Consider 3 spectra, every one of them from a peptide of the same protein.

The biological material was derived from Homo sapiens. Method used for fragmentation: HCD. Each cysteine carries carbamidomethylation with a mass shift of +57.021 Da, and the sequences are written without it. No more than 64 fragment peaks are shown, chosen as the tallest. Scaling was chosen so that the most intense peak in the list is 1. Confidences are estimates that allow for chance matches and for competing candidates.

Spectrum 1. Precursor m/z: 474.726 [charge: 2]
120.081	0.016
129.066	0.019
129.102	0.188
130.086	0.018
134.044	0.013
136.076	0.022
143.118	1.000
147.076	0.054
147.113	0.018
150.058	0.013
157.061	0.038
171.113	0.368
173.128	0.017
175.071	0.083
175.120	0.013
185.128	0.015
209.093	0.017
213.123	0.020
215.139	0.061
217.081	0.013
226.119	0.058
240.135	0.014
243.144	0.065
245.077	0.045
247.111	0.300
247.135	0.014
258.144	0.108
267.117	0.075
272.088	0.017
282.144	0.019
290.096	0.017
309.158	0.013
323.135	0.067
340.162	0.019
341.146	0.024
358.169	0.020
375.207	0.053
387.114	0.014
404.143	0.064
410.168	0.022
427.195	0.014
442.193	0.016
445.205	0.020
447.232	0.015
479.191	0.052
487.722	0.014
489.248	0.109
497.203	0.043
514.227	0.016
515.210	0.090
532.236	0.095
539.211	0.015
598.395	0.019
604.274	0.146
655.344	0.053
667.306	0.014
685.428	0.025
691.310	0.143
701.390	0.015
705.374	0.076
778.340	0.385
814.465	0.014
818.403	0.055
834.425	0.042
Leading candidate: GLSSDNKPM
ID confidence: 0.99
Annotation: 143.12 = a2; 147.08 = SS-CO internal; 150.06 = y1; 157.06 = SS-H2O internal; 171.11 = b2; 175.07 = SS internal; 240.14 = b3-H2O; 243.14 = NK internal; 247.11 = y2; 258.14 = b3; 272.09 = SSD-H2O internal; 290.10 = SSD internal; 358.17 = DNK internal; 375.21 = y3; 404.14 = SSDN internal; 442.19 = b5-H2O; 445.21 = SDNK internal; 489.25 = y4; 604.27 = y5; 691.31 = y6; 778.34 = y7

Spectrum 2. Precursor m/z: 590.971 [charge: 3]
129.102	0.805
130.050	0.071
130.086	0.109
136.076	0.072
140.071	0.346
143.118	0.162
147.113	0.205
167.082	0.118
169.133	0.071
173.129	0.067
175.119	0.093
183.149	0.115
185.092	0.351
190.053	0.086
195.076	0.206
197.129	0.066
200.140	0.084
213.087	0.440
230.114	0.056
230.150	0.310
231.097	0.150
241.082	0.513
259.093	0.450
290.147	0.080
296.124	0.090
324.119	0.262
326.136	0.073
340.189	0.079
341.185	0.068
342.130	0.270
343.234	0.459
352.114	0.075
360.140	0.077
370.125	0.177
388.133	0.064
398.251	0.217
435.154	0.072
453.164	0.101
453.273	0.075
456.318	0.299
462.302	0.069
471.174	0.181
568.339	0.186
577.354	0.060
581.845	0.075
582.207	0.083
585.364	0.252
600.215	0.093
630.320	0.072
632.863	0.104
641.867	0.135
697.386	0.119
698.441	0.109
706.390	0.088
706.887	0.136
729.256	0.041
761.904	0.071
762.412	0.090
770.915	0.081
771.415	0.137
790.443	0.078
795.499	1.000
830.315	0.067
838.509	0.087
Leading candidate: ETEEEETKPIELPVK
ID confidence: 0.99
Annotation: 129.10 = y1-H2O; 130.09 = y1-NH3; 147.11 = y1; 169.13 = PV-CO internal; 197.13 = PV internal; 213.09 = b2-H2O; 230.15 = TK internal; 231.10 = b2; 241.08 = EE-H2O internal; 259.09 = EE internal; 340.19 = PIE internal; 342.13 = b3-H2O; 343.23 = y3; 360.14 = b3; 370.13 = EEE-H2O internal; 388.13 = EEE internal; 398.25 = y7(2+); 453.27 = PIEL internal; 456.32 = y4; 462.30 = y8(2+); 471.17 = b4-H2O; 568.34 = y5-NH3; 577.35 = y10(2+); 585.36 = y5; 600.22 = b5-H2O; 632.86 = y11-H2O(2+); 641.87 = y11(2+); 697.39 = y12-H2O(2+); 698.44 = y6; 706.39 = y12(2+); 706.89 = y12(2+) isotope; 729.26 = b6-H2O; 761.90 = y13-H2O(2+); 762.41 = y13-H2O(2+) isotope; 770.92 = y13(2+); 771.42 = y13(2+) isotope; 795.50 = y7; 830.32 = b7-H2O

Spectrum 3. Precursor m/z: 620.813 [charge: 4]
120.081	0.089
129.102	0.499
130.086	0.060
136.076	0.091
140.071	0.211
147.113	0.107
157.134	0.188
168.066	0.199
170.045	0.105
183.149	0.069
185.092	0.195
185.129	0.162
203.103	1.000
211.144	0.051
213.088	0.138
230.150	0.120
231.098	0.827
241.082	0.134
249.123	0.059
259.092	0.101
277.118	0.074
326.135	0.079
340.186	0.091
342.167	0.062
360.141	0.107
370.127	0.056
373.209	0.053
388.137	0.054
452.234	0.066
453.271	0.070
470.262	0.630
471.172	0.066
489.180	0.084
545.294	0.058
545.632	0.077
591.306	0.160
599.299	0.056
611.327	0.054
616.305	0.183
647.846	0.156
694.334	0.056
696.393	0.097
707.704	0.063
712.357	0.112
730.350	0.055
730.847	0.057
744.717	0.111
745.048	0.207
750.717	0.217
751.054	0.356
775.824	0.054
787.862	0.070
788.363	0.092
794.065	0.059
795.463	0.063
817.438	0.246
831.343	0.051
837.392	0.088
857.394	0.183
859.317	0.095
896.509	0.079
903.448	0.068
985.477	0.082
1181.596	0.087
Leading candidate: TEEEETKPIELPVKEEEPPEK
ID confidence: 0.99
Annotation: 129.10 = y1-H2O; 130.09 = y1-NH3; 147.11 = y1; 183.15 = PI-CO internal; 203.10 = a2; 211.14 = PI internal; 213.09 = b2-H2O; 230.15 = TK internal; 231.10 = b2; 241.08 = EE-H2O internal; 259.09 = EE internal; 340.19 = PIE internal; 360.14 = b3; 370.13 = EEE-H2O internal; 373.21 = y3; 388.14 = EEE internal; 453.27 = PIEL internal; 470.26 = y4; 471.17 = b4-H2O; 489.18 = b4; 545.29 = y14(3+); 545.63 = y14(3+) isotope; 591.31 = y10(2+); 599.30 = y5; 616.31 = precursor-H2O(4+); 647.85 = y11(2+); 707.70 = y18(3+); 712.36 = y12(2+); 750.72 = y19(3+); 751.05 = y19(3+) isotope; 817.44 = y14(2+); 857.39 = y7; 985.48 = y8; 1181.60 = y10

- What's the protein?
  SAP domain-containing ribonucleoprotein (SARNP, P82979).

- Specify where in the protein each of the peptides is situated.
  ETEEEETKPIELPVK (59-73), TEEEETKPIELPVKEEEPPEK (60-80), GLSSDNKPM (136-144).

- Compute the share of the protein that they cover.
  They account for 31 of the protein's 210 residues (15%).